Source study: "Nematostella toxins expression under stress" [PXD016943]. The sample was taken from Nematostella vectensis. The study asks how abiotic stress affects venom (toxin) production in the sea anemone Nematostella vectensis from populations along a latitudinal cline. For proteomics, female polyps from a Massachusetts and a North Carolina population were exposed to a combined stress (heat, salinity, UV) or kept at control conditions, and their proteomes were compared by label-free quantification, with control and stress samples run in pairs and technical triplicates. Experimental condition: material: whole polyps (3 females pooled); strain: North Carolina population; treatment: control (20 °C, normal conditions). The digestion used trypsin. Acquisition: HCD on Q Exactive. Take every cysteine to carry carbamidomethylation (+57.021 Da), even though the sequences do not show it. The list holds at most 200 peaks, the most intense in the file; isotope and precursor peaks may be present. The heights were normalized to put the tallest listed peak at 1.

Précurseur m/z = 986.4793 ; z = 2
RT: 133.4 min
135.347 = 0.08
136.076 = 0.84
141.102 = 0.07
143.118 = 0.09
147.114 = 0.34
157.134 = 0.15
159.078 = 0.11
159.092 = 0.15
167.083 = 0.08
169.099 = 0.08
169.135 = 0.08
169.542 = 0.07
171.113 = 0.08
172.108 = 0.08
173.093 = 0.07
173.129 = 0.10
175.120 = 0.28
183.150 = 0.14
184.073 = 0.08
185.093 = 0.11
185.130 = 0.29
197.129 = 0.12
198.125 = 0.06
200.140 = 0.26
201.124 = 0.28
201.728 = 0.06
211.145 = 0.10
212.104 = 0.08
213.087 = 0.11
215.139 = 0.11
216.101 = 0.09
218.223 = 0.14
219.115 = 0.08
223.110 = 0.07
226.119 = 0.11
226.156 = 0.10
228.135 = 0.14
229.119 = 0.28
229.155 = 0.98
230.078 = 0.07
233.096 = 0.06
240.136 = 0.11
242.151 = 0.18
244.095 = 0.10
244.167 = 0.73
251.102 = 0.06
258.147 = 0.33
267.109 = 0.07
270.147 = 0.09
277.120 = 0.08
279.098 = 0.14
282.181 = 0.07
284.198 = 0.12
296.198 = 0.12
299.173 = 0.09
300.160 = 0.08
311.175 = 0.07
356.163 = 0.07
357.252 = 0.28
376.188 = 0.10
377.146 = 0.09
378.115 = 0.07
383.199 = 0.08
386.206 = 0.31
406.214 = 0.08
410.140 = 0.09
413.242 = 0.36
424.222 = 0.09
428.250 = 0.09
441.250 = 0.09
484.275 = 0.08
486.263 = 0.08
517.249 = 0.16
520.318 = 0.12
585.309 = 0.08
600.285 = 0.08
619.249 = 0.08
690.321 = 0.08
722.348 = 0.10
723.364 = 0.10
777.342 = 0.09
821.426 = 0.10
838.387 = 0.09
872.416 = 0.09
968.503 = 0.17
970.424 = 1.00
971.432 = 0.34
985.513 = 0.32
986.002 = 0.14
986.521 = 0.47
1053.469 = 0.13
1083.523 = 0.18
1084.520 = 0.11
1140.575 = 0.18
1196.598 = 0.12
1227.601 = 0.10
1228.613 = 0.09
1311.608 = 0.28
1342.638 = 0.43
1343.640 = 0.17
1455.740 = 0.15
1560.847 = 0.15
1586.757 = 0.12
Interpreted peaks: 136.076 (immonium Y), 244.167 (y2), 1342.638 (y12), 147.114 (y1), 258.147 (b3), 386.206 (b4), 357.252 (y3), 1140.575 (y10), 1343.640 (y12 isotope), 517.249 (b5), 1455.740 (y13), 520.318 (y4), 1586.757 (y14), 240.136 (b3-H2O), 226.156 (y2-H2O), 1227.601 (y11), 299.173 (int(GLQ)), 1228.613 (y11 isotope), 230.078 (int(GDG))
Potential peptides:
1) SGLQMLDSGDGPFFYLPK: high
PTMs: none
Theoretical neutral mass: 1970.9448 Da
Precursor error: -0.4 ppm
Share of listed intensity explained: 28%
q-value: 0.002
Source protein: malate synthase (NEMVEDRAFT_v1g107098, A7S756)
Precursor neutral mass: 1970.944 Da
Peptide ends: one end was not made by the enzyme